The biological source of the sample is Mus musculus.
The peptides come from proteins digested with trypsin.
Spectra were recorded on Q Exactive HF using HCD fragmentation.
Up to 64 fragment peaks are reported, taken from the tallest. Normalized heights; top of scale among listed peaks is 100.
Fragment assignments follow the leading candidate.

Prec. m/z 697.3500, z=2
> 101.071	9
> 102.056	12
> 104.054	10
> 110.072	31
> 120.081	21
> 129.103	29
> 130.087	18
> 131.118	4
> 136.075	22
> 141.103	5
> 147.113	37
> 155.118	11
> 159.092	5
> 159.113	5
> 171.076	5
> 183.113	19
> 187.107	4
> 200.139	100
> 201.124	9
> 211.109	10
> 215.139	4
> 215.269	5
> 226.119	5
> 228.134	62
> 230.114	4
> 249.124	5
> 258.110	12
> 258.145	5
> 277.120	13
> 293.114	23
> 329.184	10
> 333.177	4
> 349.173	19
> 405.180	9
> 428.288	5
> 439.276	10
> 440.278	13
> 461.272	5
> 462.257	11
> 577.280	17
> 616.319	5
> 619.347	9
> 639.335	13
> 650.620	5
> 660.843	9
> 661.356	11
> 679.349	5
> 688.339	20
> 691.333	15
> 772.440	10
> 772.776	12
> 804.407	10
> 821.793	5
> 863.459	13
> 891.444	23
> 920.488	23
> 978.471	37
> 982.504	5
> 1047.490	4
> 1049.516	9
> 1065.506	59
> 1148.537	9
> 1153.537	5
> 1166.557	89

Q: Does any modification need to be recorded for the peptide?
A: No, there is none to report.

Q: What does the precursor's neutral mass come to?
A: Result 1392.685 Da; calc: (m/z − 1.00728) × 2.

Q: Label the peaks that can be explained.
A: y1 = 147.113, y3 = 349.173, y4 = 462.257, y5 = 577.280, y6 = 691.333, y7 = 804.407, y8 = 891.444, y9 = 978.471, y10 = 1065.506, y11 = 1166.557, b2 = 228.134, b3 = 329.184, y1-H2O = 129.103, y1-NH3 = 130.087, y10-H2O = 1047.490, y11-H2O = 1148.537, b2-NH3 = 211.109, a2 = 200.139, parent-H2O++ = 688.339, int. SL-H2O = 183.113, int. SL = 201.124, int. LT = 215.139

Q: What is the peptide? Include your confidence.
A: NLTSSSLNDISDK
Confidence: 90%

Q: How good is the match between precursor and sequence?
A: The m/z should be 697.3439 in theory, so the error is +8.7 ppm.

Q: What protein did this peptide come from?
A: Electrogenic sodium bicarbonate cotransporter 1 (Slc4a4, O88343), residues 252 to 264.

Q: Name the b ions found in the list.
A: b2 and b3.